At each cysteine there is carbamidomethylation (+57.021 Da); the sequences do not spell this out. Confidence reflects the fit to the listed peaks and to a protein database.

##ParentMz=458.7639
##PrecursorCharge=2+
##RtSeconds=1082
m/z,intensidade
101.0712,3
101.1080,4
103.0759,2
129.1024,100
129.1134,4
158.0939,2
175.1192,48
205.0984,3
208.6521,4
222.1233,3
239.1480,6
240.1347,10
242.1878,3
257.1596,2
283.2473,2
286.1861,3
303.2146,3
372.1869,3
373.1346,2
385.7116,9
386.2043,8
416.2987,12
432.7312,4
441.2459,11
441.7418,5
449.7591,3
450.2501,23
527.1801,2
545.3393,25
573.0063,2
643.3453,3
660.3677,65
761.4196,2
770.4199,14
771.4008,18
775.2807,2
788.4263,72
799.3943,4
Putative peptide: KQDELKR [0.99]
Chemical formula: C38H69N13O13
Monoisotopic mass: 915.5138 Da
Error: -0.6 ppm
Bonds covered: 6 of 6
Observed mass: 915.513 Da
What each peak is: 101.07 = immonium Q; 101.11 = a1; 129.11 = immonium R; 158.09 = y1-NH3; 175.12 = y1; 239.15 = b2-H2O; 240.13 = b2-NH3; 242.19 = int(LK); 257.16 = b2; 286.19 = y2-NH3; 303.21 = y2; 372.19 = b3; 373.13 = int(QDE); 385.71 = y6-H2O++; 386.20 = y6-NH3++; 416.30 = y3; 449.76 = precursor-H2O++; 450.25 = precursor-NH3++; 545.34 = y4; 643.35 = y5-NH3; 660.37 = y5; 770.42 = y6-H2O; 771.40 = y6-NH3; 788.43 = y6

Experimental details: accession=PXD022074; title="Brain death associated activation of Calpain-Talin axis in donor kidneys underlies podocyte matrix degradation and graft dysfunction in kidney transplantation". Derived from Homo sapiens. Digest: trypsin. What were the spectra measured on? Q Exactive HF.